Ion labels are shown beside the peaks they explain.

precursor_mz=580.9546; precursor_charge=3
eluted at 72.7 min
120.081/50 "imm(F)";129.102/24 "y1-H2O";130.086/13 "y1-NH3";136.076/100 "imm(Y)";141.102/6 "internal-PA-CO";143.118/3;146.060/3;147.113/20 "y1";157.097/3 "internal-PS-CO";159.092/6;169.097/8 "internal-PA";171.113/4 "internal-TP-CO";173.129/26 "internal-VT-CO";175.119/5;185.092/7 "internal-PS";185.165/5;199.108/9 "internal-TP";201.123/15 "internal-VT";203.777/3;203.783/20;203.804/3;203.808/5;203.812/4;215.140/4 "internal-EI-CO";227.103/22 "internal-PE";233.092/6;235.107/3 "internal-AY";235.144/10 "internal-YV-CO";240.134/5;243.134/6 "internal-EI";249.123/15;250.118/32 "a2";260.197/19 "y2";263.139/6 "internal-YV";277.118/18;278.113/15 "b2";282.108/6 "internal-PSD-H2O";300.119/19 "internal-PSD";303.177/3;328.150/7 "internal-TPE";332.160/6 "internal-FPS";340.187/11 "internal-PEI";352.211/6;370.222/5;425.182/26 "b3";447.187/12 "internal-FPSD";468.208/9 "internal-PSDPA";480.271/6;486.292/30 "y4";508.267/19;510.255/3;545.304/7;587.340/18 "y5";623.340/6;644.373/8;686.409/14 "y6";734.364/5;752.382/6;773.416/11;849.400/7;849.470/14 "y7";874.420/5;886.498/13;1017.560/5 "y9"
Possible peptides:
* NYFPSDPAYVTPEIK (0.99)
Mods: none
Chemical formula: C82H117N17O25
Matched intensity: 73%
Backbone bonds with an ion: 9 of 14

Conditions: Digested with trypsin. Recorded on Q Exactive.